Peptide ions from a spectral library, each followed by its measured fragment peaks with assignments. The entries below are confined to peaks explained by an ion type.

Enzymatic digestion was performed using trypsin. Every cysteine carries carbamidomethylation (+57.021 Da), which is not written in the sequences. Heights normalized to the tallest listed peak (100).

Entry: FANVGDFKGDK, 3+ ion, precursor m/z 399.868
84.081 : 13 (imm K-NH3)
87.055 : 3 (imm N)
88.039 : 3 (imm D)
120.081 : 100 (imm F)
129.102 : 18 (y1-H2O)
130.086 : 3 (y1-NH3)
147.113 : 5 (y1)
186.088 : 11 (internal-AN)
186.124 : 15 (internal-KG)
191.118 : 14 (a2)
214.119 : 1 (internal-NV)
219.113 : 5 (b2)
276.171 : 2 (internal-FK)
319.161 : 6 (y3)
447.257 : 3 (y4)
594.325 : 4 (y5)
766.374 : 14 (y7)
865.436 : 3 (y8)
P(correct): 99%

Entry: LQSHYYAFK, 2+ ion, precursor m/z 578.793
84.045 : 8 (imm Q-NH3)
84.081 : 26 (imm K-NH3)
86.097 : 100 (imm L/I)
101.071 : 6 (imm Q)
110.071 : 8 (imm H)
120.081 : 21 (imm F)
129.102 : 29 (y1-H2O)
130.086 : 21 (y1-NH3)
136.076 : 7 (imm Y)
147.113 : 26 (y1)
214.156 : 6 (a2)
225.099 : 11 (internal-SH)
225.124 : 8 (b2-NH3)
242.151 : 12 (b2)
256.130 : 14 (y4-NH3(2+))
294.181 : 10 (y2)
365.218 : 2 (y3)
388.161 : 8 (internal-SHY)
528.281 : 8 (y4)
535.231 : 2 (internal-HYYA)
551.222 : 5 (internal-SHYY)
629.307 : 2 (b5)
691.348 : 9 (y5)
828.395 : 5 (y6)
915.445 : 14 (y7)
P(correct): 99%

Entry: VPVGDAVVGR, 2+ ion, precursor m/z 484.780
70.065 : 100 (imm P)
72.081 : 66 (imm V)
129.102 : 18 (internal-VG-CO)
157.096 : 3 (internal-VG)
169.133 : 58 (a2)
175.119 : 12 (y1)
197.128 : 38 (b2)
232.140 : 4 (y2)
331.208 : 5 (y3)
501.313 : 19 (y5)
616.339 : 3 (y6)
673.362 : 59 (y7)
772.433 : 28 (y8)
869.476 : 8 (y9)
P(correct): 99%

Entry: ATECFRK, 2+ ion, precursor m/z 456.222
102.054 : 5 (imm E)
129.101 : 3 (y1-H2O)
145.097 : 14 (a2)
155.081 : 4 (b2-H2O)
173.089 : 15 (b2)
213.085 : 4 (internal-TE-H2O)
231.095 : 6 (internal-TE)
284.123 : 8 (b3-H2O)
286.188 : 4 (y2-NH3)
290.079 : 4 (internal-EC)
303.208 : 5 (y2)
361.173 : 19 (y5-H2O(2+))
370.180 : 19 (y5(2+))
420.706 : 43 (y6(2+))
433.254 : 4 (y3-NH3)
450.280 : 21 (y3)
610.307 : 92 (y4)
721.352 : 14 (y5-H2O)
722.318 : 7 (y5-NH3)
739.353 : 100 (y5)
765.334 : 10 (b6)
822.393 : 8 (y6-H2O)
840.393 : 17 (y6)
P(correct): 99%